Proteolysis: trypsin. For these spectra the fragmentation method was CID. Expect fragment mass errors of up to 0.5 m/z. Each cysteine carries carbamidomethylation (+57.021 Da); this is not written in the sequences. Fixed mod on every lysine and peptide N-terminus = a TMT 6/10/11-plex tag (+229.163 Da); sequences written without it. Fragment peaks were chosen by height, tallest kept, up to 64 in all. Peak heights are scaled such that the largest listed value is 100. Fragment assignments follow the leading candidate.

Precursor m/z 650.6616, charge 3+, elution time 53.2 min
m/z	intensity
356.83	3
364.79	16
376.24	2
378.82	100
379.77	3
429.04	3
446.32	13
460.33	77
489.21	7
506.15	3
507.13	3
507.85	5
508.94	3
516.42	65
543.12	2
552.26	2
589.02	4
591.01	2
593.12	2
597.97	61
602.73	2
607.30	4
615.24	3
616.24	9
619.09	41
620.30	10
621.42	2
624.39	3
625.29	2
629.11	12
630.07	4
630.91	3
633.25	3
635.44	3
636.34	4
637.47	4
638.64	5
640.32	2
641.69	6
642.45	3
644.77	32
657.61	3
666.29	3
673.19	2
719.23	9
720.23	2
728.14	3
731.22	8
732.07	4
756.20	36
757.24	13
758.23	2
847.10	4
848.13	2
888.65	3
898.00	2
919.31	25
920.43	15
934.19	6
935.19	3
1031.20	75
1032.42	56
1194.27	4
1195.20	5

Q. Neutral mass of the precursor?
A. 1948.963 Da. Working: subtract the proton mass 1.00728 from the m/z, then multiply by 3.

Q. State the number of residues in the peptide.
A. Its length is 13 residues.

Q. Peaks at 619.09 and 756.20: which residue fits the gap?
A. The observed gap, 137.11, agrees with the residue mass of histidine (H), 137.06.

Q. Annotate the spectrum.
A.
378.82 b4 2+
460.33 b5 2+
1031.20 y8
516.42 y8 2+
597.97 y9 2+
619.09 b3
756.20 b4
644.77 p-H2O 3+
919.31 b5
920.43 b5 13C
757.24 b4 13C
616.24 b8 2+
719.23 y5
731.22 b10 2+
934.19 y7
847.10 y6
1194.27 y9
935.19 y7 13C
506.15 b2
666.29 y10 2+
720.23 y5 13C
552.26 b7 2+
848.13 y6 13C

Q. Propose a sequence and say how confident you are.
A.
1. EFLHYPSQTEWQR, 99%

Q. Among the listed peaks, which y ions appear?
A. y5, y6, y7, y8, y9 and y10.

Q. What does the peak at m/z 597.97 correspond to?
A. Identity of m/z 597.97: y9 2+ - the last 9 residues (YPSQTEWQR), charge 2+.